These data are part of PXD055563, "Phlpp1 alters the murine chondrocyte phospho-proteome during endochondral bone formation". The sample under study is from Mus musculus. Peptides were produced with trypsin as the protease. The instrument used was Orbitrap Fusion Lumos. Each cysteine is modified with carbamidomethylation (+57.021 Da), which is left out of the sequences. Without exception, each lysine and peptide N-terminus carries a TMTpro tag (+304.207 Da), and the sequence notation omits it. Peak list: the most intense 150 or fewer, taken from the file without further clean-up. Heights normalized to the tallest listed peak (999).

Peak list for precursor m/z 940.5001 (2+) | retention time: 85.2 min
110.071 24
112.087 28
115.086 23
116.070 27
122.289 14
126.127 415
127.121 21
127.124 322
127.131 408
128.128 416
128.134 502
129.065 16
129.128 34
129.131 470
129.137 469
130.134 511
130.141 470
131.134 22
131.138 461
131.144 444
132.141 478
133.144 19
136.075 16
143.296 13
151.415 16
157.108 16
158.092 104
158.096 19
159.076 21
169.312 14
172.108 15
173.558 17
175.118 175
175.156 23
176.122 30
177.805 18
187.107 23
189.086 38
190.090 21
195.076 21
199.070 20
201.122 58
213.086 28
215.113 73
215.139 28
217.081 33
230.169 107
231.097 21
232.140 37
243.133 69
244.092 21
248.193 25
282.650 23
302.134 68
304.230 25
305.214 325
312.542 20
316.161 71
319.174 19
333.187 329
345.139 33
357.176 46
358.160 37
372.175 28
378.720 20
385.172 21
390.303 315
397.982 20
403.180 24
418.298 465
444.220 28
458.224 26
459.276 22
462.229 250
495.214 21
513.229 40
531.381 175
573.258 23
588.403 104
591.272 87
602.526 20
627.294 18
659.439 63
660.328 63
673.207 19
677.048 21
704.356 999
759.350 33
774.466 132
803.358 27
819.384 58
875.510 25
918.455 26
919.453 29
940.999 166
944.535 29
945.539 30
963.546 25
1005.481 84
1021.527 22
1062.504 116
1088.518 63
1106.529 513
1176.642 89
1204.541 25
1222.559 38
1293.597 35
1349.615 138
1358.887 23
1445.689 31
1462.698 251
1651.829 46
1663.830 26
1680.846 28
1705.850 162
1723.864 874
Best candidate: ILGADTSVDLEETGR, very high, 99%
Mass error: -0.1 ppm
Matched intensity: 81%
Bond coverage: 14 of 14
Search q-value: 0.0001
Source protein: ATP synthase F(1) complex subunit alpha, mitochondrial (Atp5f1a, Q03265)
Position in protein: 59-73
Species: Mus musculus
Neutral mass: 1878.986 Da
Fragment ions: y6 704.356, y10 1106.529, reporter ion 130.134, reporter ion 128.134, reporter ion 132.141, reporter ion 130.141, reporter ion 129.131, reporter ion 129.137, b1 418.298, reporter ion 131.138, reporter ion 131.144, reporter ion 128.128, reporter ion 126.127, reporter ion 127.131, y3 333.187, tag ion 305.214, reporter ion 127.124, a1 390.303, y14 1462.698, y4 462.229, b2 531.381, y1 175.118, y13 1349.615, b5 774.466, y1-NH3 158.092, b3 588.403, b9 1176.642, y5 591.272, y9 1005.481, y2-NH3 215.113, y3-NH3 316.161, LE internal 243.133, SVD internal 302.134, b4 659.439, y10-H2O 1088.518, y7 819.384, LGAD internal 357.176, TS internal 189.086, DLE internal 358.160, y2 232.140, reporter ion 129.128, GADT internal 345.139, DT internal 217.081, y1 13C 176.122, b7-H2O 13C 945.539, b7-H2O 944.535, y8 13C 919.453, R-NH3 immonium 112.087, y4-H2O 444.220, LEE internal 372.175, LE-CO internal 215.139, ET-H2O internal 213.086, y8 918.455, b6 875.510, DTSV internal 403.180, SV internal 187.107, y5-H2O 573.258, reporter ion 131.134, GAD internal 244.092, reporter ion 127.121, TG internal 159.076, ET internal 231.097, DT-H2O internal 199.070, reporter ion 133.144, y1-H2O 157.108, GA internal 129.065